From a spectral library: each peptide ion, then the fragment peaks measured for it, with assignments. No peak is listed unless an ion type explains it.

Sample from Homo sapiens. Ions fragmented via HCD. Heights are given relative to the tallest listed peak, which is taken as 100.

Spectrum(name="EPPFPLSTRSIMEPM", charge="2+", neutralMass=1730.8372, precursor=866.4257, msms=[(1505.751, 19, "y13+"), (1485.739, 10, "b13+"), (1467.728, 28, "b13-H2O+"), (1408.681, 4, "y12+"), (1357.677, 3, "b12+ M+1"), (1356.682, 3, "b12+"), (1338.685, 7, "b12-H2O+"), (1261.628, 45, "y11+"), (1207.645, 8, "b11-H2O+"), (1165.568, 4, "y10+ M+1"), (1164.564, 4, "y10+"), (1095.561, 4, "b10-NH3+"), (1051.494, 11, "y9+"), (964.455, 4, "y8+"), (802.406, 17, "y14++ M+1"), (801.904, 13, "y14++"), (631.320, 3, "y11++"), (471.224, 4, "b4+"), (453.213, 7, "b4-H2O+"), (358.143, 4, "y3-H2O+"), (342.178, 3, "int. PPF"), (324.154, 4, "b3+"), (306.145, 16, "b3-H2O+"), (247.111, 100, "y2+"), (245.129, 8, "int. PF"), (227.103, 8, "b2+"), (217.133, 47, "int. PF-CO"), (211.144, 3, "int. PL"), (209.092, 22, "b2-H2O+"), (199.107, 15, "a2+"), (183.149, 7, "int. PL-CO"), (150.058, 10, "y1+"), (120.081, 13, "immonium F"), (104.053, 4, "immonium M"), (102.055, 5, "a1+")])
P(correct): 99%

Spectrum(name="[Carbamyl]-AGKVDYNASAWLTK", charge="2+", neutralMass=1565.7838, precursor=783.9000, msms=[(1267.629, 8, "y11+"), (1168.572, 15, "y10+"), (1053.539, 4, "y9+"), (890.465, 4, "y8+"), (705.397, 4, "y6+"), (618.363, 3, "y5+"), (547.324, 10, "y4+"), (399.233, 5, "b4+"), (382.210, 5, "b4-NH3+"), (381.221, 3, "b4-H2O+"), (361.245, 10, "y3+"), (345.154, 3, "int. SAW"), (300.166, 5, "b3+"), (283.140, 5, "b3-NH3+"), (272.172, 17, "a3+"), (248.160, 19, "y2+"), (230.150, 9, "y2-H2O+"), (159.091, 21, "immonium W"), (147.113, 29, "y1+"), (136.075, 15, "immonium Y"), (130.086, 19, "y1-NH3+"), (129.102, 100, "y1-H2O+")])
P(correct): 99%

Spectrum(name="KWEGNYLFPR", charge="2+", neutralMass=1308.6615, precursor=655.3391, msms=[(1181.571, 74, "y9+"), (995.491, 100, "y8+"), (977.477, 10, "y8-H2O+"), (866.448, 59, "y7+"), (809.422, 9, "y6+"), (695.388, 11, "y5+"), (646.827, 14, "parent-NH3++"), (532.325, 11, "y4+"), (444.219, 8, "b3+"), (419.238, 15, "y3+"), (315.184, 9, "b2+"), (298.154, 30, "b2-NH3+"), (272.171, 34, "y2+"), (255.145, 20, "y2-NH3+"), (175.118, 41, "y1+"), (159.091, 48, "immonium W"), (158.092, 10, "y1-NH3+"), (136.075, 22, "immonium Y"), (120.080, 42, "immonium F"), (102.055, 7, "immonium E"), (101.107, 13, "a1+")])
P(correct): 99%

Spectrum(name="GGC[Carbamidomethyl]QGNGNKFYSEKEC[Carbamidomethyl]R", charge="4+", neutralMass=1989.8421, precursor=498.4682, msms=[(1118.492, 12, "y8+"), (971.425, 24, "y7+"), (808.361, 39, "y6+"), (794.860, 20, "y13++"), (766.347, 7, "y12++"), (721.330, 15, "y5+"), (709.331, 13, "y11++"), (700.820, 8, "y11-NH3++"), (626.274, 7, "y15+++"), (623.795, 12, "y9++"), (592.287, 28, "y4+"), (572.929, 8, "y14+++"), (559.750, 34, "y8++"), (530.244, 37, "y13+++"), (511.235, 7, "y12+++"), (486.216, 27, "y7++"), (473.222, 9, "y11+++"), (469.959, 6, "y15++++"), (464.192, 40, "y3+"), (404.684, 24, "y6++"), (352.163, 8, "y5-H2O++"), (335.149, 37, "y2+"), (296.647, 14, "y4++"), (289.096, 16, "int. C[Carbamidomethyl]Q"), (275.080, 23, "b3+"), (247.086, 10, "a3+"), (218.059, 11, "int. GC[Carbamidomethyl]"), (190.064, 6, "int. GC[Carbamidomethyl]-CO"), (175.119, 12, "y1+"), (172.071, 8, "int. GN"), (136.076, 46, "immonium Y"), (133.043, 100, "immonium C(cam)"), (120.081, 34, "immonium F"), (115.050, 52, "b2+")])
P(correct): 99%